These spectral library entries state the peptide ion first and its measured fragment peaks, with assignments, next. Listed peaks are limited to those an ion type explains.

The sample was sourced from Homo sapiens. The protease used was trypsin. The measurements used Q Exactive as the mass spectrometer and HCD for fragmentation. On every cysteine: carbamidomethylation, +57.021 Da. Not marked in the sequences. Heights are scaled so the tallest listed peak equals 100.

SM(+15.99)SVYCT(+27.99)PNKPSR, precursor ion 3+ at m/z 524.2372
133.043 12 immonium C(cam)
136.075 73 immonium Y
171.076 36 b2-CH4SO
175.119 20 y1
235.074 37 b2
258.108 8 b3-CH4SO
304.095 11 b3-H2O
322.105 8 b3
332.160 5 SVY-H2O internal
340.197 10 PNK internal
349.700 8 y6²⁺
350.171 11 SVY internal
359.203 55 y3
403.163 6 b4-H2O
405.216 15 y7-H2O²⁺
453.142 5 YCT(+27.99) internal
487.298 12 y4
494.236 31 y8²⁺
502.904 9 p-CH4SO³⁺
567.254 5 y9-NH3²⁺
575.767 100 y9²⁺
601.338 10 y5
625.302 14 y10²⁺
659.813 7 y11-H2O²⁺
668.817 29 y11²⁺
681.363 9 y6-NH3
698.392 74 y6
809.423 44 y7-H2O
827.434 33 y7
970.442 5 y8-NH3
987.463 65 y8
1150.526 54 y9
Assignment confidence: high

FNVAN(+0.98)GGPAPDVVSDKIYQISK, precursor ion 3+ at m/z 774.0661
120.081 45 immonium F
129.102 4 y1-H2O
130.086 2 y1-NH3
136.076 2 immonium Y
141.102 2 PA-CO internal
143.118 2 VA-CO internal
147.113 4 y1
155.081 2 GP internal
169.097 3 PA internal
171.113 3 VA internal
186.124 6 NV-CO internal
212.103 6 GGP internal
213.087 4 PD internal
214.119 5 NV internal
216.134 2 y2-H2O
226.118 2 GPA internal
230.077 2 N(+0.98)GG internal
234.124 8 a2
234.144 12 y2
245.092 14 b2-NH3
262.118 100 b2
283.140 5 GGPA internal
284.123 2 APD internal
285.155 3 NVA internal
286.139 2 VAN(+0.98) internal
301.114 3 AN(+0.98)GG internal
312.155 6 PDV internal
327.130 3 N(+0.98)GGP internal
333.192 2 a3
344.161 2 b3-NH3
347.229 7 y3
361.186 20 b3
381.177 2 PAPD internal
411.225 3 PDVV internal
415.196 2 b4-NH3
432.223 3 b4
475.287 5 y4
480.245 2 PAPDV internal
530.224 1 b5-NH3
547.251 1 b5
579.313 1 PAPDVV internal
613.282 2 PDVVSD internal
638.349 9 y5
640.364 3 y11²⁺
661.292 2 b7
737.401 2 y13-H2O²⁺
746.405 34 y13²⁺
751.432 5 y6
781.922 3 y14²⁺
830.449 14 y15²⁺
858.961 9 y16²⁺
879.529 6 y7
887.470 15 y17²⁺
935.979 2 y18-H2O²⁺
936.479 3 y18-NH3²⁺
944.984 14 y18²⁺
971.495 2 y19-H2O²⁺
980.503 16 y19²⁺
994.553 4 y8
1030.034 3 y20²⁺
1081.587 18 y9
1180.655 13 y10
1279.720 6 y11
1394.747 3 y12
1473.789 2 y13-H2O
1491.802 37 y13
1562.842 3 y14
Assignment confidence: very high

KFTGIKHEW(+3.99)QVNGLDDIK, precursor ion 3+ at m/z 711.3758
101.071 9 immonium Q
101.107 6 a1
102.055 22 immonium E
110.071 12 immonium H
120.081 4 immonium F
129.102 100 y1-H2O
130.086 11 y1-NH3
147.113 23 y1
260.196 32 y2
276.170 6 b2
375.223 4 y3
490.250 5 y4
547.322 6 b5
630.333 4 b10²⁺
630.830 5 b10²⁺ isotope
660.355 9 y6
679.865 5 b11²⁺
705.704 4 p-NH3³⁺
729.355 7 y12²⁺
765.397 5 b13²⁺
774.397 20 y7
793.401 5 y13²⁺
794.463 4 b7-H2O
873.466 17 y8
878.454 6 y15²⁺
928.445 11 b16-NH3²⁺
928.974 16 y16²⁺
936.966 11 b16²⁺
937.462 21 b16²⁺ isotope
941.517 4 b8
984.496 9 y9-NH3
993.509 4 b17²⁺
994.005 6 y17-NH3²⁺
1001.534 6 y9
1191.601 6 y10
1320.646 7 y11
1457.699 6 y12
Assignment confidence: high

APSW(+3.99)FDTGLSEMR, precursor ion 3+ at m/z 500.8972
102.055 2 immonium E
104.053 2 immonium M
120.081 10 immonium F
141.102 9 a2
143.118 8 GL-CO internal
157.097 2 PS-CO internal
158.092 4 y1-NH3
159.076 2 TG internal
169.097 8 b2
171.112 2 GL internal
175.119 14 y1
183.112 3 LS-H2O internal
185.092 3 PS internal
189.087 5 DT-CO internal
199.071 2 DT-H2O internal
201.123 43 LS internal
217.082 7 DT internal
256.128 3 b3
261.620 3 y4²⁺
263.102 3 FD internal
278.113 4 SW(+3.99) internal
289.132 7 y2-NH3
306.159 40 y2
357.155 2 PSW(+3.99)-H2O internal
375.165 11 PSW(+3.99) internal
417.191 3 y3-H2O
435.201 18 y3
446.203 4 b4
504.220 5 y4-H2O
505.207 3 y4-NH3
522.233 100 y4
617.305 3 y5-H2O
635.316 16 y5
637.259 7 PSW(+3.99)FD internal
674.328 4 y6-H2O
675.314 1 y6-NH3
690.289 1 b6-H2O
692.338 23 y6
708.296 7 b6
738.311 1 PSW(+3.99)FDT internal
775.374 2 y7-H2O
793.386 7 y7
838.371 2 a8
848.353 6 b8-H2O
866.365 9 b8
890.401 3 y8-H2O
908.411 2 y8
1037.469 2 y9-H2O
1055.479 2 y9
Assignment confidence: high

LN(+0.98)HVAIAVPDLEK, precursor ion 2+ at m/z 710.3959
102.055 6 immonium E
110.071 39 immonium H
129.102 28 y1-H2O
130.086 11 y1-NH3
147.113 20 y1
157.133 6 AI-CO internal
185.128 7 AI internal
201.123 17 a2
209.140 11 HV-CO internal
213.087 11 PD internal
215.139 5 LE-CO internal
229.118 6 b2
237.134 15 HV internal
243.134 4 LE internal
253.093 9 N(+0.98)H internal
256.165 10 AIA internal
258.145 13 y2-H2O
276.155 10 y2
308.171 3 HVA internal
326.171 11 PDL internal
348.167 17 b3-H2O
352.161 6 N(+0.98)HV internal
355.233 6 VAIA internal
366.177 83 b3
389.239 15 y3
423.196 5 N(+0.98)HVA internal
437.250 15 a4
447.234 5 b4-H2O
455.213 14 PDLE internal
465.246 24 b4
508.287 5 a5
518.271 2 b5-H2O
536.282 24 b5
583.307 6 y5-H2O
596.339 12 y11²⁺
601.318 100 y5
649.367 12 b6
700.385 15 y6
720.402 18 b7
771.424 26 y7
802.439 13 b8-NH3
819.469 16 b8
884.508 23 y8
955.544 62 y9
1054.610 17 y10
Assignment confidence: very high